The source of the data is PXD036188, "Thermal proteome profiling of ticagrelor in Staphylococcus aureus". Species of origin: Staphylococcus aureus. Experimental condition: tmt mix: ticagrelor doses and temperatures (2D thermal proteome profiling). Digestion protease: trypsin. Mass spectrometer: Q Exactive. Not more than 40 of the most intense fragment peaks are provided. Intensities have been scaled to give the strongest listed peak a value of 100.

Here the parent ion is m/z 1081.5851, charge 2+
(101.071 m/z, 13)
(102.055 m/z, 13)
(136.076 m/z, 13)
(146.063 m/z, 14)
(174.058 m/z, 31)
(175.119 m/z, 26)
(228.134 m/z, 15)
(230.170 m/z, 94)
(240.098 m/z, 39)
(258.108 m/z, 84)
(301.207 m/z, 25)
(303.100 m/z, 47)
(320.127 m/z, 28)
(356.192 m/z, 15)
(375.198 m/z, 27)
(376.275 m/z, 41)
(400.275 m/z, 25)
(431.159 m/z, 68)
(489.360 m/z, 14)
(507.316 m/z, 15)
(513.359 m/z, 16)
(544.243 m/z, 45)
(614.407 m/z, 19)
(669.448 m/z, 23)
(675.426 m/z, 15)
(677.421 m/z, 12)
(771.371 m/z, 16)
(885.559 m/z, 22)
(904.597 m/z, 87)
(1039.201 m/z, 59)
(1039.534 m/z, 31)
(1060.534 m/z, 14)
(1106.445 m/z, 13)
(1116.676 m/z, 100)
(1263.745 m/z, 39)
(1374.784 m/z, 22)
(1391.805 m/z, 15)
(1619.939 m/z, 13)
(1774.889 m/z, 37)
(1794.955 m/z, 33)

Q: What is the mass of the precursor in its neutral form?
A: It is 2161.156 Da, since (m/z − 1.00728) × 2 gives that value.

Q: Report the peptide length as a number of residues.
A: It has 14 residues.

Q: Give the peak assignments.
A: 376.275 y1, 904.597 y4, 1116.676 y6, 1263.745 y7, 1391.805 y8, 174.058 b1, 303.100 b2, 431.159 b3, 544.243 b4, 771.371 b6, 1374.784 y8-NH3, 146.063 a1, 228.134 int(IN), 240.098 int(EQ-H2O), 258.108 int(EQ), 356.192 int(QIN), 101.071 Q immonium, 102.055 E immonium, 230.170 intact tag

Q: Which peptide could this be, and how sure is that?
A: [+42.0106]-MEQINIQFPDGNK[+229.1629]K[+229.1629]
Chance of being right: 0.99
Also possible: none found

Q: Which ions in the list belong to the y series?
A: y1, y4, y6, y7 and y8.

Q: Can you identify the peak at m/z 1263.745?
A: The peak at m/z 1263.745 belongs to y7, i.e. the last 7 residues (FPDGNKK), charge 1+.